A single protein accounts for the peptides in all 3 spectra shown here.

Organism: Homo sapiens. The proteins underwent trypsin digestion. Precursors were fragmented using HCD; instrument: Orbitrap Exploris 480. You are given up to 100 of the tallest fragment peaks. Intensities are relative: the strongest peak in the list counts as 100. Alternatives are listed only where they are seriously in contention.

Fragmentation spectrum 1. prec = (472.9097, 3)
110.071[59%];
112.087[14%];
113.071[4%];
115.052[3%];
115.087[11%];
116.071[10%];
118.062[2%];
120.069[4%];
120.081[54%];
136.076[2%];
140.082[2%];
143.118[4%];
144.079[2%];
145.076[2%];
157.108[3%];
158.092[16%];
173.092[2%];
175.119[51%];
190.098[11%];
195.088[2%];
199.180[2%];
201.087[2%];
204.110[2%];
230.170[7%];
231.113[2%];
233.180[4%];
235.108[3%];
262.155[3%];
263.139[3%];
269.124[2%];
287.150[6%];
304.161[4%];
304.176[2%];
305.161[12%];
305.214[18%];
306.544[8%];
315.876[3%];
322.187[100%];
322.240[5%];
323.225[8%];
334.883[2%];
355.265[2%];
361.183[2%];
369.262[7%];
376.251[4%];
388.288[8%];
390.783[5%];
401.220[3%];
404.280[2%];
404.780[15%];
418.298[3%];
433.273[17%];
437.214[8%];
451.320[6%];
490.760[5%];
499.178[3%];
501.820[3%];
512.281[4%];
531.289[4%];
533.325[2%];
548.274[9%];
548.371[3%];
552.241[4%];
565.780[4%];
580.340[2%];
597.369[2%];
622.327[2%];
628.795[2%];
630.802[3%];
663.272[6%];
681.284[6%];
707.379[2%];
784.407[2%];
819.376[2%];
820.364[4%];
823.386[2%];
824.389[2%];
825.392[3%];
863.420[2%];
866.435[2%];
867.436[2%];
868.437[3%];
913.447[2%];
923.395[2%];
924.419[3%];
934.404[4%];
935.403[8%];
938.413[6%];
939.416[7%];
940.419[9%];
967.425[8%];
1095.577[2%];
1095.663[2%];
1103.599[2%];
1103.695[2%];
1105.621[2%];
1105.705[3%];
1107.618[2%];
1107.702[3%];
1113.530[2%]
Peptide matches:
- (+304.21)-QFREDDFR: 99%
Assignments: 112.087 (imm(R-NH3)), 120.081 (imm(F)), 157.108 (y1-H2O), 158.092 (y1-NH3), 175.119 (y1), 304.176 (y2-H2O), 305.161 (y2-NH3), 305.214 (whole tag), 322.187 (y2), 433.273 (b1), 437.214 (y3), 490.760 (b5^2), 548.274 (b6^2), 552.241 (y4), 580.340 (b2), 663.272 (y5-H2O), 681.284 (y5), 819.376 (y6-H2O), 820.364 (y6-NH3), 967.425 (y7-NH3)

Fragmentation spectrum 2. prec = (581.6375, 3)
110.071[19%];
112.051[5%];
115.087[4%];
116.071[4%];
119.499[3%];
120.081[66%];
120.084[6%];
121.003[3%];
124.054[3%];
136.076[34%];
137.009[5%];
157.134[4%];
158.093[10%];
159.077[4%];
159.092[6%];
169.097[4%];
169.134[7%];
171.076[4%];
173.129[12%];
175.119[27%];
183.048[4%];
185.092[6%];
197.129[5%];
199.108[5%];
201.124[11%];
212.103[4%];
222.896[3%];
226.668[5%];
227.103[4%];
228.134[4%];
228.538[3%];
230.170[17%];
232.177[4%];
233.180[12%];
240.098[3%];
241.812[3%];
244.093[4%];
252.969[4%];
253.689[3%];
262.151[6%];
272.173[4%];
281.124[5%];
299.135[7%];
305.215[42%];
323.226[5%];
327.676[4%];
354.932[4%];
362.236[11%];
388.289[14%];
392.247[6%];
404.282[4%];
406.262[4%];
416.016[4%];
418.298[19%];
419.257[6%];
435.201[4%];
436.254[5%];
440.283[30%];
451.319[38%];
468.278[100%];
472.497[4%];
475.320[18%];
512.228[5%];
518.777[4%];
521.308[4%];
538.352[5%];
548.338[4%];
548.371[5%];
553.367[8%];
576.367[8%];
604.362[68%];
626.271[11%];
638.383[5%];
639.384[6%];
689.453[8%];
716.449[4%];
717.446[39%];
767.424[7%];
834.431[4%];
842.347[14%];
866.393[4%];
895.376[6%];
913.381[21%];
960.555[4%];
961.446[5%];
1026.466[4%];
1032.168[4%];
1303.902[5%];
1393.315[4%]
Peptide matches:
- (+304.21)-GLELIASENFCSR: 99%
Assignments: 120.081 (imm(F)), 158.093 (y1-NH3), 175.119 (y1), 262.151 (y2), 305.215 (whole tag), 362.236 (b1), 475.320 (b2), 512.228 (y4), 576.367 (a3), 604.362 (b3), 626.271 (y5), 689.453 (a4), 717.446 (b4), 842.347 (y7), 895.376 (y8-H2O), 913.381 (y8), 1026.466 (y9)

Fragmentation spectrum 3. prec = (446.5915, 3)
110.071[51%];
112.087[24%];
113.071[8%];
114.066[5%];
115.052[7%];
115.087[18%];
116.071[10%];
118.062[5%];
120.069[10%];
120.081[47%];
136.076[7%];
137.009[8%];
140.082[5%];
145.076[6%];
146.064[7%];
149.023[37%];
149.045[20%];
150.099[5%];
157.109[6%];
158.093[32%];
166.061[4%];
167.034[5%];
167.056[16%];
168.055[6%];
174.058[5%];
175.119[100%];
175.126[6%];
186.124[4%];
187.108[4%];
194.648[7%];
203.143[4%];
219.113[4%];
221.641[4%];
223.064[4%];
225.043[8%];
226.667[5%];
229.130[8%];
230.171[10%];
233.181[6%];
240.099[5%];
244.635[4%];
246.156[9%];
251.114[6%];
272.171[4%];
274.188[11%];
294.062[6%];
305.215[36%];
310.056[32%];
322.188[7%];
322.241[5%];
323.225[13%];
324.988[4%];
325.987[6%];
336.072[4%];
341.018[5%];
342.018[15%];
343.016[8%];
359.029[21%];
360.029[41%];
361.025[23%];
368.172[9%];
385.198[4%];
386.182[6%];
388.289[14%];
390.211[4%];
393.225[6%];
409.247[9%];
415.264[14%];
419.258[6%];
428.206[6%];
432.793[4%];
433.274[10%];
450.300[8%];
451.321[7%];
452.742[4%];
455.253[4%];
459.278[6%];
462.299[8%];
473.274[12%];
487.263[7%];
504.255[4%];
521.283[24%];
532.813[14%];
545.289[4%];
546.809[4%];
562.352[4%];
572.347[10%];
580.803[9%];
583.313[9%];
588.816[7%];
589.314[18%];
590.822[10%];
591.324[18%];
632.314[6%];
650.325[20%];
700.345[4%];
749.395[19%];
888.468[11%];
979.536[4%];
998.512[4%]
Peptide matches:
- (+304.21)-QRVEQFAR: 99%
Assignments: 112.087 (imm(R-NH3)), 120.081 (imm(F)), 157.109 (y1-H2O), 158.093 (y1-NH3), 175.119 (y1), 229.130 (y2-NH3), 246.156 (y2), 305.215 (whole tag), 393.225 (y3), 409.247 (b4^2), 433.274 (b1), 473.274 (b5^2), 504.255 (y4-NH3), 521.283 (y4), 546.809 (b6^2), 572.347 (b2-NH3), 632.314 (y5-H2O), 650.325 (y5), 749.395 (y6), 888.468 (y7-NH3)

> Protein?
Serine hydroxymethyltransferase, mitochondrial (SHMT2, P34897).

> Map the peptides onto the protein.
GLELIASENFCSR (70-82), QFREDDFR (435-442), QRVEQFAR (487-494).

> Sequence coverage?
Sequence coverage: 29/504 residues, 6%.